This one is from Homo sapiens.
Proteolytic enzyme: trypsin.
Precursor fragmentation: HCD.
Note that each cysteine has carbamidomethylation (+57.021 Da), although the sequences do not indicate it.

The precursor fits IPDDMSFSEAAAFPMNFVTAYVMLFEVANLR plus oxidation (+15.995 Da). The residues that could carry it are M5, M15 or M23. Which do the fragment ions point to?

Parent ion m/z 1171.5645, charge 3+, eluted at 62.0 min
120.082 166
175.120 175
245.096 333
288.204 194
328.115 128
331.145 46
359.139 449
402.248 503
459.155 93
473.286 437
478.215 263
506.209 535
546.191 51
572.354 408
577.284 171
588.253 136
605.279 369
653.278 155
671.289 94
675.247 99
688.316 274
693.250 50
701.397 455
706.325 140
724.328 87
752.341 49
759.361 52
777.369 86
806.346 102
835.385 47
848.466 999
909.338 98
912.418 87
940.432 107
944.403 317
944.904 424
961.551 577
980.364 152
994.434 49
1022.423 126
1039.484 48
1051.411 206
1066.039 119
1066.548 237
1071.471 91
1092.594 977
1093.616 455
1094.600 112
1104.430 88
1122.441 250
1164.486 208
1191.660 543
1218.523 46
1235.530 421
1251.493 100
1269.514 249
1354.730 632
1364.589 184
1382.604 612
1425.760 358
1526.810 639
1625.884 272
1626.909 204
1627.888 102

Position of the modification: M15. Written out: IPDDMSFSEAAAFPM[Oxidation]NFVTAYVMLFEVANLR. The signal assigned to y9+ at 1092.594, y11+ at 1354.730 and y13+ at 1526.810 is compatible with M15 and not with M23. Supporting ion data: b11+ at 1164.486, b12+ at 1235.530 and b13+ at 1382.604. Fit: M15, not M5.

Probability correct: 0.99
Fragment annotation:
- y7+, 848.466
- y9+, 1092.594
- y13+, 1526.810
- y11+, 1354.730
- b13+, 1382.604
- y8+, 961.551
- y10+, 1191.660
- internal FPM[Oxidation]N, 506.209
- y3+, 402.248
- y6+, 701.397
- internal PM[Oxidation]N, 359.139
- y4+, 473.286
- b12+, 1235.530
- y5+, 572.354
- internal PM[Oxidation]NFV, 605.279
- y12+, 1425.760
- internal PM[Oxidation], 245.096
- y14+, 1625.884
- y18++ 13C, 1066.548
- b11+, 1164.486
- y2+, 288.204
- b13-H2O+, 1364.589
- y1+, 175.120
- imm. F, 120.082
- internal PM[Oxidation]NFVT, 706.325
- internal PDD, 328.115
- b9+, 1022.423
- y18++, 1066.039
- b7+, 806.346
- internal PDDM, 459.155
- internal PDDMS, 546.191